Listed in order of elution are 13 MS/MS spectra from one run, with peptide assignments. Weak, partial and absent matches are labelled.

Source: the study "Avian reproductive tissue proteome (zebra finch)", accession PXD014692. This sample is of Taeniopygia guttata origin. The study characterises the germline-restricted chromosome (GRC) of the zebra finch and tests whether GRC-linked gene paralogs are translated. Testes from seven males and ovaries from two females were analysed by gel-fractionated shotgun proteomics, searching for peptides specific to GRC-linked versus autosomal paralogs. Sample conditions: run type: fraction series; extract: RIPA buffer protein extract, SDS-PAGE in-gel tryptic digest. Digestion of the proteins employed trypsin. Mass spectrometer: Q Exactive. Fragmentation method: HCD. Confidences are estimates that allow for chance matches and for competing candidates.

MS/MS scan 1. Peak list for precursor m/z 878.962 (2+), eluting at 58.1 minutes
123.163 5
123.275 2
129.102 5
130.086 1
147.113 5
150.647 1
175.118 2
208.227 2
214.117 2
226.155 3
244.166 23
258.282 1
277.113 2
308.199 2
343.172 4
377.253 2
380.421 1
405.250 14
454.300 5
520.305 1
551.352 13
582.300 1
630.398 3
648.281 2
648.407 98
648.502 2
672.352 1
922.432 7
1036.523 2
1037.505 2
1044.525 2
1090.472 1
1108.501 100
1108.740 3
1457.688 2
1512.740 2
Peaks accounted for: 147.113 is y1 +K; 244.166 is y2 +P; 454.300 is y4 +PL; 551.352 is y5 +P; 648.407 is y6 +P; 343.172 is b3 +GER; 582.300 is b6 +PAA; 922.432 is b10; 1108.501 is b12 +AD; 1512.740 is b16; 129.102 is y1-18; 130.086 is y1-17; 226.155 is y2-18; 308.199 is PPL internal; 405.250 is PPPL internal
Peptide call: GERPAAPAGDADPPPLPK with an M+1 precursor, strong
Taxon: Taeniopygia guttata

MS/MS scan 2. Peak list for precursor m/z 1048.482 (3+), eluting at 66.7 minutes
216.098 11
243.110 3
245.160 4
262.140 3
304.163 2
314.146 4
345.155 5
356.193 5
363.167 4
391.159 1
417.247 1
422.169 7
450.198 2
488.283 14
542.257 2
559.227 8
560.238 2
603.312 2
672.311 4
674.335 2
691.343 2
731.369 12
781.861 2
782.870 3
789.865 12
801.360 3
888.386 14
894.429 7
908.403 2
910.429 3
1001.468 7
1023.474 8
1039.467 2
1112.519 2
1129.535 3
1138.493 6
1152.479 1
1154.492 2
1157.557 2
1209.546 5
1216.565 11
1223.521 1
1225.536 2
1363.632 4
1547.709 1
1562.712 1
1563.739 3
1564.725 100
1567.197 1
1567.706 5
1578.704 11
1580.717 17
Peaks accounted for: none
Peptide call: unknown

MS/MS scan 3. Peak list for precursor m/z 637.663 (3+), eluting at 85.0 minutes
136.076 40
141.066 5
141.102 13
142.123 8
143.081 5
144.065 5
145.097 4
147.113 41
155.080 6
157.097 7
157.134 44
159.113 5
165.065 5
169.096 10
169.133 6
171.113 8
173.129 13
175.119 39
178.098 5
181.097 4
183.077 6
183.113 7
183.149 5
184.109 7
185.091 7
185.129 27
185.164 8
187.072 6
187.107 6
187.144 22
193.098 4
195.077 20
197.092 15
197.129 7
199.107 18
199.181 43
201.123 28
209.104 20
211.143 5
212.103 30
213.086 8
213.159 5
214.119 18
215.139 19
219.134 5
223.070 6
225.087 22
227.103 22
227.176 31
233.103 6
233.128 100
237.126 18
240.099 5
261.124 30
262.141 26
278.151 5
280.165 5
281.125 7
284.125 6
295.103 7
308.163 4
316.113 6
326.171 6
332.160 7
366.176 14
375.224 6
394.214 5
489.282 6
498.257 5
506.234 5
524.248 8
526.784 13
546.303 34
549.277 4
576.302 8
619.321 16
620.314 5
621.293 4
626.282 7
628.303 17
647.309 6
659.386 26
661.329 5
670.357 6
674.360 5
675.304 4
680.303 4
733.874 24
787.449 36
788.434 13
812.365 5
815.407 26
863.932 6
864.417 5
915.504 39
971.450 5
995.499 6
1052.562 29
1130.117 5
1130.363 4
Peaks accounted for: 175.119 is y1 +R; 489.282 is y4 +SNI; 546.303 is y5 +G; 659.386 is y6 +I; 787.449 is y7 +Q; 915.504 is y8 +Q; 1052.562 is y9 +H; 526.784 is y9(2+); 733.874 is y13(2+); 815.407 is y14(2+) +Y; 863.932 is y15(2+) +P; 185.129 is b2 +LA; 157.134 is a2; 316.113 is ADQ[Deamidated] internal; 332.160 is APY internal; 366.176 is Q[Deamidated]VH internal; 675.304 is PYADQ[Deamidated]V internal; 136.076 is Y immonium
Peptide call: LAPYADQ[Deamidated]VHQQIGSNIR, strong
Taxon: Taeniopygia guttata

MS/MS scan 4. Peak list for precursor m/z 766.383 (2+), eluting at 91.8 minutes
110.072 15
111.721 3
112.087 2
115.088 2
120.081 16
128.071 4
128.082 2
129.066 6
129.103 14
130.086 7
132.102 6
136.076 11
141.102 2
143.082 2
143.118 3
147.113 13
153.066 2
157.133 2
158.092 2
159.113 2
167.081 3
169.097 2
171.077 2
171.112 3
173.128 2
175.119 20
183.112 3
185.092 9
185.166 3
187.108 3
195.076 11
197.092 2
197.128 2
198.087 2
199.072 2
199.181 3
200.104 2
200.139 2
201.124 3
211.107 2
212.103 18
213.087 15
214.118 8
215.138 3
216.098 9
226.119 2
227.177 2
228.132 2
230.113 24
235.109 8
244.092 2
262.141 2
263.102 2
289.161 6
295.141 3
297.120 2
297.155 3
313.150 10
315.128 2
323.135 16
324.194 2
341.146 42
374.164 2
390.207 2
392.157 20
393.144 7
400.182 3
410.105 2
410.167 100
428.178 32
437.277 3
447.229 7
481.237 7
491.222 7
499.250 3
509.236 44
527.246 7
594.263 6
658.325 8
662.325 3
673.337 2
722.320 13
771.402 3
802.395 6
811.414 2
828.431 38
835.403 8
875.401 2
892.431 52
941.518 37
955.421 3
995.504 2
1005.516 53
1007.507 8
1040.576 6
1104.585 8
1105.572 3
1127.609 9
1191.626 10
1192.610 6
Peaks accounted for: 175.119 is y1 +R; 289.161 is y2 +N; 390.207 is y3 +T; 447.229 is y4 +G; 594.263 is y5 +M[Oxidation]; 722.320 is y6 +Q; 835.403 is y7 +L; 892.431 is y8 +G; 1005.516 is y9 +I; 1104.585 is y10 +V; 1191.626 is y11 +S; 213.087 is b2 +[Delta:H(2)C(2)]-EG; 341.146 is b3 +Q; 428.178 is b4 +S; 527.246 is b5 +V; 158.092 is y1-17; 658.325 is y6-64; 828.431 is y8-64; 875.401 is y8-17; 941.518 is y9-64; 1127.609 is y11-64; 195.076 is b2-18; 323.135 is b3-18; 410.167 is b4-18; 509.236 is b5-18; 128.071 is a1; 185.092 is a2; 313.150 is a3; 400.182 is a4; 499.250 is a5; 143.118 is IG-28 internal; 159.113 is SV-28 internal; 169.097 is SV-18 internal; 171.112 is IG internal; 187.108 is SV internal; 198.087 is QS-18 internal; 216.098 is QS internal; 112.087 is R-17 immonium
Peptide call: [Delta:H(2)C(2)]-EGQSVIGLQM[Oxidation]GTNR, strong
Taxon: Taeniopygia guttata

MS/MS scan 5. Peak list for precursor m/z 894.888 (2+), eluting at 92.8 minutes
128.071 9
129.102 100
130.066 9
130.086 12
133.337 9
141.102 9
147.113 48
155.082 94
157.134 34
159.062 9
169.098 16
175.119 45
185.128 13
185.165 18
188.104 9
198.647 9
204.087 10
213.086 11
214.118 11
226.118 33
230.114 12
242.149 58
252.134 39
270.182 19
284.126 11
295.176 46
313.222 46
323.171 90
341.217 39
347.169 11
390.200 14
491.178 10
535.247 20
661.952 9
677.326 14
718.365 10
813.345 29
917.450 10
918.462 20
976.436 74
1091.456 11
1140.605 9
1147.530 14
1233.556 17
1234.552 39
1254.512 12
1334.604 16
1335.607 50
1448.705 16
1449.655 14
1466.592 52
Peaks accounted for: 147.113 is y1 +K; 390.200 is y3 +NE; 677.326 is y5 +WT; 976.436 is y8 +PSD; 1091.456 is y9 +D; 1254.512 is y10 +Y; 1466.592 is y12 +PD; 155.082 is b2 +PG; 252.134 is b3 +P; 323.171 is b4 +A; 535.247 is b6 +PD; 813.345 is b8 +YD; 129.102 is y1-18; 130.086 is y1-17; 295.176 is a4; 226.118 is GPA internal; 284.126 is APD internal; 491.178 is PDYD internal
Peptide call: PGPAPDYDPSDWTNEK, very strong
Taxon: Taeniopygia guttata

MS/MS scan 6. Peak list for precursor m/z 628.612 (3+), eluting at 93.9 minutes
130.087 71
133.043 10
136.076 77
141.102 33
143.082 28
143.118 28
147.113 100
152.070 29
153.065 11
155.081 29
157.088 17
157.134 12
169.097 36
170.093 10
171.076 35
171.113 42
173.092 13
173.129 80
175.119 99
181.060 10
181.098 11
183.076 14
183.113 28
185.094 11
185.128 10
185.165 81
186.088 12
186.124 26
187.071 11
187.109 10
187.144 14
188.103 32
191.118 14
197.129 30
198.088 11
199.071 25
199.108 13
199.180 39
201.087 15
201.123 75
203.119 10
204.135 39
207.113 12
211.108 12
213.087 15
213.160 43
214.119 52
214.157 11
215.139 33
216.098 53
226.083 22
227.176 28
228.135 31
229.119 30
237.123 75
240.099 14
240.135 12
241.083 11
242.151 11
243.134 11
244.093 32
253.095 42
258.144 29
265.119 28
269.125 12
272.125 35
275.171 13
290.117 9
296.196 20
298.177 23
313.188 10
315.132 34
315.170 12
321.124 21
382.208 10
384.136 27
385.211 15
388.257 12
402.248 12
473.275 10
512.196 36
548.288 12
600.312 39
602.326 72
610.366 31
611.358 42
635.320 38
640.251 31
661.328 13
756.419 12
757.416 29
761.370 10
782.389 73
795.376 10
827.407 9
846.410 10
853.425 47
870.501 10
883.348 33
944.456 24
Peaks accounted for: 147.113 is y1 +K; 275.171 is y2 +Q; 388.257 is y3 +L; 548.288 is y4 +C[Carbamidomethyl]; 635.320 is y5 +S; 782.389 is y6 +F; 853.425 is y7 +A; 253.095 is b2 +DH; 384.136 is b3 +M; 512.196 is b4 +Q; 640.251 is b5 +Q; 883.348 is b7 +EN; 130.087 is y1-17; 258.144 is y2-17; 133.043 is C(cam) immonium
Peptide call: DHMQQENFAFSC[Carbamidomethyl]LQK with an M+1 precursor, very strong
Taxon: Taeniopygia guttata

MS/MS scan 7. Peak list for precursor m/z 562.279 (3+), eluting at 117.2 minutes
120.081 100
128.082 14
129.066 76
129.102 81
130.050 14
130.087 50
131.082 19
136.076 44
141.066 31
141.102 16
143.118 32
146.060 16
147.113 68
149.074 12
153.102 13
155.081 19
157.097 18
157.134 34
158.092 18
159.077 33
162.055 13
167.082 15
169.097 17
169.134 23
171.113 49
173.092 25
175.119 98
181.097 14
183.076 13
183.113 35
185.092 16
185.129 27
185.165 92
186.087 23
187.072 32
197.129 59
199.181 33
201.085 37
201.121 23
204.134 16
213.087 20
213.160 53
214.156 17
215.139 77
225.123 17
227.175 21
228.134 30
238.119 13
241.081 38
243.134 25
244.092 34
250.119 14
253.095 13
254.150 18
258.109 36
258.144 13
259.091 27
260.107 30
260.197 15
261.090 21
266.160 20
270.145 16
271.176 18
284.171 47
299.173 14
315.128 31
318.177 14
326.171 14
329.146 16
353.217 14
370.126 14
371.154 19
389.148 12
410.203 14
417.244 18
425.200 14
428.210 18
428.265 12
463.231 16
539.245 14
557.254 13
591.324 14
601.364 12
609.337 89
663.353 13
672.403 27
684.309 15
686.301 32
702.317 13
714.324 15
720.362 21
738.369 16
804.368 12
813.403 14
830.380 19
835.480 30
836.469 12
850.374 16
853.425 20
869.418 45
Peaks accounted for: 147.113 is y1 +K; 284.171 is y2 +H; 609.337 is y5 +PLD; 738.369 is y6 +E; 869.418 is y7 +M; 243.134 is b2 +EL; 702.317 is b6; 129.102 is y1-18; 130.087 is y1-17; 266.160 is y2-18; 591.324 is y5-18; 720.362 is y6-18; 225.123 is b2-18; 684.309 is b6-18; 215.139 is a2
Peptide call: ELMQEAIMEPLDHK with an M+1 precursor, very strong
Taxon: Taeniopygia guttata

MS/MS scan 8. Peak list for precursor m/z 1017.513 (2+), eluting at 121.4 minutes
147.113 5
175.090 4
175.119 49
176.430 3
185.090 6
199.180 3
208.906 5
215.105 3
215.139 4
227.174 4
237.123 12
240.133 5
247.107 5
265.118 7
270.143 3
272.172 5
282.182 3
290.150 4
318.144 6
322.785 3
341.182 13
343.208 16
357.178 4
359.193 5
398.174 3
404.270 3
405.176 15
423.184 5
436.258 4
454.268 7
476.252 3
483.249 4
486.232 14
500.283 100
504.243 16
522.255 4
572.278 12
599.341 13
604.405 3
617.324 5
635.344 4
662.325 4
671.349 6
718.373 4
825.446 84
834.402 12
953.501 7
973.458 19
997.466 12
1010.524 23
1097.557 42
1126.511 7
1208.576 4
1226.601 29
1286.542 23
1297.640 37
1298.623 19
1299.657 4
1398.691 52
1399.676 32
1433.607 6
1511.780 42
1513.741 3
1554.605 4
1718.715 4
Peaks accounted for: 175.119 is y1 +R; 290.150 is y2 +D; 500.283 is y4 +PL; 599.341 is y5 +V; 825.446 is y7 +PE; 953.501 is y8 +Q; 1010.524 is y9 +G; 1097.557 is y10 +S; 1226.601 is y11 +E; 1297.640 is y12 +A; 1398.691 is y13 +T; 1511.780 is y14 +L; 265.118 is b2 +YT; 423.184 is b4 +AS; 522.255 is b5 +V; 635.344 is b6 +L; 1208.576 is b12; 483.249 is y4-17; 247.107 is b2-18; 318.144 is b3-18; 405.176 is b4-18; 504.243 is b5-18; 617.324 is b6-18; 718.373 is b7-18; 237.123 is a2; 215.139 is LT internal; 359.193 is TASV internal
Peptide call: YTASVLTAESGQPEVPLDR with an M+1 precursor, very strong
Taxon: Taeniopygia guttata

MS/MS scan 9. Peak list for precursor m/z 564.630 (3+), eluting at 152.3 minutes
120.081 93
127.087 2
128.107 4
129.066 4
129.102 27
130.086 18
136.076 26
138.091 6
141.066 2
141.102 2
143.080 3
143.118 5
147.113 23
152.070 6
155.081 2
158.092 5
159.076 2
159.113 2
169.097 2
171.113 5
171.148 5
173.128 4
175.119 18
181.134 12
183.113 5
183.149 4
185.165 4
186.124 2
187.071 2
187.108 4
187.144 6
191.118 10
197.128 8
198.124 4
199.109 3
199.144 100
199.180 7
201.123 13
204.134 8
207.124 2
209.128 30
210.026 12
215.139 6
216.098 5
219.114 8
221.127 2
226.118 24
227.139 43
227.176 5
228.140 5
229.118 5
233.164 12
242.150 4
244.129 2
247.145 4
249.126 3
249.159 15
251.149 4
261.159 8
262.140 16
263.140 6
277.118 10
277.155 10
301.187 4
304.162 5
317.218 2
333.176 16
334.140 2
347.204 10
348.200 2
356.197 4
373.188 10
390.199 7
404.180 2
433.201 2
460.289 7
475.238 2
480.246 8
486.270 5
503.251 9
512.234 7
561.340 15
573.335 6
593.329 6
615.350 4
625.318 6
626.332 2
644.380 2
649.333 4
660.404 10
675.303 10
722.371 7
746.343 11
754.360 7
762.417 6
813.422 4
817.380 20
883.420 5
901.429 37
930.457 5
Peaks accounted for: 175.119 is y1 +R; 304.162 is y2 +E; 433.201 is y3 +E; 675.303 is y5 +NQ; 746.343 is y6 +A; 817.380 is y7 +A; 930.457 is y8 +I; 277.155 is b2 +IY; 615.350 is b5 +IPQ; 762.417 is b6 +F; 158.092 is y1-17; 249.159 is a2; 373.188 is PQF internal; 486.270 is IPQF internal; 120.081 is F immonium; 136.076 is Y immonium
Peptide call: IYIPQFIAANQEER, strong
Taxon: Taeniopygia guttata

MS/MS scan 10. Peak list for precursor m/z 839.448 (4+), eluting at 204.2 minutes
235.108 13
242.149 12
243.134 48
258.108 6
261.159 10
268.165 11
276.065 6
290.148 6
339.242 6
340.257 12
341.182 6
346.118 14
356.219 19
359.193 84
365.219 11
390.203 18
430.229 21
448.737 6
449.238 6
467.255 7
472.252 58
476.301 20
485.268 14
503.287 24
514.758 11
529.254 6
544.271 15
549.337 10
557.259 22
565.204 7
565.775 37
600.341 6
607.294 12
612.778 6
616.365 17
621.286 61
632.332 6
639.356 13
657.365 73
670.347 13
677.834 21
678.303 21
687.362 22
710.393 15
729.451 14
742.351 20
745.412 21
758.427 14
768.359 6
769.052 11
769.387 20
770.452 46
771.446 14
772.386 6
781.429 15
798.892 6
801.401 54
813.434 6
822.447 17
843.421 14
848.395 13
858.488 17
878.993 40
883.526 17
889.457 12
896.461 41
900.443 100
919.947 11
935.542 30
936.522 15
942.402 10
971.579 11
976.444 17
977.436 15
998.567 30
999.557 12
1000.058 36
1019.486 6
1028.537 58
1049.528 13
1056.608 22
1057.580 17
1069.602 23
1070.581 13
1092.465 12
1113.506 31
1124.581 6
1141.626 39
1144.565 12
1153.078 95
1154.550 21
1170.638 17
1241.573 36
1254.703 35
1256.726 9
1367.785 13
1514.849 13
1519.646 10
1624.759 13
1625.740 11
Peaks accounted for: 359.193 is y3 +PDK; 430.229 is y4 +A; 544.271 is y5 +N; 657.365 is y6 +I; 772.386 is y7 +D; 843.421 is y8 +A; 900.443 is y9 +G; 1028.537 is y10 +K; 1141.626 is y11 +L; 1254.703 is y12 +L; 1367.785 is y13 +L; 1514.849 is y14 +F; 822.447 is y15(2+) +E; 878.993 is y16(2+) +L; 935.542 is y17(2+) +I; 1000.058 is y18(2+) +E; 1056.608 is y19(2+) +L; 339.242 is b3 +KPL; 476.301 is b4 +H; 639.356 is b5 +Y; 710.393 is b6 +A; 781.429 is b7 +A; 896.461 is b8 +D; 448.737 is b8(2+); 1113.506 is b10 +C[Carbamidomethyl]G; 557.259 is b10(2+); 1241.573 is b11 +Q; 621.286 is b11(2+); 677.834 is b12(2+) +L; 742.351 is b13(2+) +E; 798.892 is b14(2+) +I; 919.947 is b16(2+) +LE; 341.182 is y3-18; 1124.581 is y11-17; 813.434 is y15-18(2+); 612.778 is b11-17(2+); 235.108 is YA internal; 242.149 is QL internal; 243.134 is LE internal; 258.108 is AAD internal; 261.159 is FL internal; 276.065 is DC[Carbamidomethyl] internal; 340.257 is LLL internal; 346.118 is C[Carbamidomethyl]GQ internal; 356.219 is LEI internal; 390.203 is LEF internal; 503.287 is ILEF internal; 449.238 is b8(2+) isotope
Peptide call: KPLHYAADC[Carbamidomethyl]GQLEILEFLLLKGADINAPDK with an M+2 precursor, very strong
Taxon: Taeniopygia guttata

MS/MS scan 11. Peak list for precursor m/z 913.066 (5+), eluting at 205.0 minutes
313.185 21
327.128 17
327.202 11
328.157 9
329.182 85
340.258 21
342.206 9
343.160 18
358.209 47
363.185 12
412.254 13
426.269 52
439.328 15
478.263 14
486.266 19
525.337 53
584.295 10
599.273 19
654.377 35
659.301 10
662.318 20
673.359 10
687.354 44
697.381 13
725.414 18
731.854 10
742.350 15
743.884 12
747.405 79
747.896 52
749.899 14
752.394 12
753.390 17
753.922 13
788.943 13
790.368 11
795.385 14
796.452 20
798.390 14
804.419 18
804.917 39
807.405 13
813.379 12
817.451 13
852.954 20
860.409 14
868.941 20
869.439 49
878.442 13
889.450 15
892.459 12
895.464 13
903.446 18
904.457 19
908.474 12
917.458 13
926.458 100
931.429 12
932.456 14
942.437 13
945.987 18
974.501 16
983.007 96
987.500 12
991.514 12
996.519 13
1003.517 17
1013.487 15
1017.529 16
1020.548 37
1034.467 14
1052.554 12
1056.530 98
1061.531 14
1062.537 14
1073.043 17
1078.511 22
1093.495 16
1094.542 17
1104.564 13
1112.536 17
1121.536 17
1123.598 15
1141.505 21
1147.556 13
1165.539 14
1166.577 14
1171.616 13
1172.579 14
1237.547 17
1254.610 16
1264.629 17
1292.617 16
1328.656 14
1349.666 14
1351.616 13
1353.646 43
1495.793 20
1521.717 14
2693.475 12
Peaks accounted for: 747.405 is y12(2+); 804.419 is y13(2+) +N; 868.941 is y14(2+) +E; 926.458 is y15(2+) +D; 983.007 is y16(2+) +I; 1056.530 is y17(2+) +F; 329.182 is b3 +TNI; 1017.529 is b19(2+); 917.458 is y15-18(2+); 974.501 is y16-17(2+); 1123.598 is b10-18; 852.954 is b15-17(2+); 313.185 is LAGA internal; 343.160 is QN[Deamidated]V internal; 358.209 is IPF internal; 486.266 is PFLQ internal; 804.917 is y13(2+) isotope; 869.439 is y14(2+) isotope
Peptide call: TNIPFLQN[Deamidated]VLAHPQFLAGAADTQFIDENPELFHLRPSQNR with an M+1 precursor, very weak; alternatively TNIPFLQNVLAHPQFLAGAADTQ[Deamidated]FIDENPELFHLRPSQNR with an M+1 precursor, very weak; alternatively TNIPFLQNVLAHPQFLAGAADTQFIDENPELFHLRPSQNR with an M+2 precursor, very weak; alternatively TNIPFLQ[Deamidated]NVLAHPQFLAGAADTQFIDENPELFHLRPSQNR with an M+1 precursor, very weak
The extra dalton could be deamidation or an isotope peak.

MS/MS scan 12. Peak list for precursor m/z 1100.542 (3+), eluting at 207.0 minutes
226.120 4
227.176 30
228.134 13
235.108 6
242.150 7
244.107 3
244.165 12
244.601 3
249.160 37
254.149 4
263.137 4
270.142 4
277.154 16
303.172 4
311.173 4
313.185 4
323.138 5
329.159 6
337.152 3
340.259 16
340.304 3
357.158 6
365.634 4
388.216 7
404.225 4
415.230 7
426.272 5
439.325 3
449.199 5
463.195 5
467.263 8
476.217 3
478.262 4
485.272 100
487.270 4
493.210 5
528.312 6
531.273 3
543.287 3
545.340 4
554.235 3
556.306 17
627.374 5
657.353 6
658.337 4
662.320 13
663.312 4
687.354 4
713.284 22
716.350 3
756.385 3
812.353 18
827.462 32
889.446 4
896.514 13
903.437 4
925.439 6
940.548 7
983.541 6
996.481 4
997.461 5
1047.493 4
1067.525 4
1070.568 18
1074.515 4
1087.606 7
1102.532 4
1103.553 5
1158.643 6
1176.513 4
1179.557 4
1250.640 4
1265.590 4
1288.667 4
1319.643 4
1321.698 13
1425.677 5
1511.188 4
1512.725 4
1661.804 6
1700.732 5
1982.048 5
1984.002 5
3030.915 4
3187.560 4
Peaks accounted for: 388.216 is y4; 485.272 is y5 +P; 556.306 is y6 +A; 657.353 is y7 +T; 827.462 is y9 +GL; 940.548 is y10 +L; 1087.606 is y11 +F; 1158.643 is y12 +A; 1321.698 is y13 +Y; 1103.553 is y21(2+); 1250.640 is y23(2+) +FF; 1511.188 is y28(2+); 277.154 is b2 +YL; 449.199 is b4 +GD; 467.263 is y5-18; 270.142 is y6-17(2+); 1070.568 is y11-17; 249.160 is a2; 235.108 is YA internal; 263.137 is VY internal
Peptide call: YLGDYDAFFEARENN[Deamidated]AVYAFLGLTAPPGSK with an M+2 precursor, weak; alternatively YLGDYDAFFEAREN[Deamidated]NAVYAFLGLTAPPGSK with an M+2 precursor, weak
Taxon: Taeniopygia guttata

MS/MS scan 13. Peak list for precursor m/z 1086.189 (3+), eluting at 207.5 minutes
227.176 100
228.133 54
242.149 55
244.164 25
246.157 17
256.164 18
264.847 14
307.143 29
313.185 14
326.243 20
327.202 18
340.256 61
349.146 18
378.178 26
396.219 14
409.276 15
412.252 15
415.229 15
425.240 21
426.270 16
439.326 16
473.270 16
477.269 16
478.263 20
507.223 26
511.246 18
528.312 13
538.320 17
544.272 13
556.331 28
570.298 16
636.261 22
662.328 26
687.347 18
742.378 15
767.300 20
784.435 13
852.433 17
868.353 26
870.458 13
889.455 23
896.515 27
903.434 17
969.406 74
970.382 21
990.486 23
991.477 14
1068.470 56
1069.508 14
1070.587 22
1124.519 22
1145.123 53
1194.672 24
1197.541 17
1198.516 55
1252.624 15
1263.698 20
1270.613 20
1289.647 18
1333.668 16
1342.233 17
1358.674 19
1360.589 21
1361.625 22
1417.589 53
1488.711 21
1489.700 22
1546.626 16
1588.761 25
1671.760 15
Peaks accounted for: 307.143 is y2 +C[Carbamidomethyl]K; 378.178 is y3 +A; 507.223 is y4 +E; 636.261 is y5 +E; 767.300 is y6 +M; 868.353 is y7 +T; 969.406 is y8 +T; 1068.470 is y9 +V; 1360.589 is y11 +YE; 1417.589 is y12 +G; 1546.626 is y13 +E; 326.243 is b3 +VII; 556.331 is b5 +TE; 784.435 is b7 +ID; 409.276 is b4-18; 538.320 is b5-18; 313.185 is ALQ internal; 412.252 is INAL internal
Peptide call: VIITEIDPINALQAAM[Oxidation]EGYEVTTMEEAC[Carbamidomethyl]K with an M+1 precursor, strong
Taxon: Taeniopygia guttata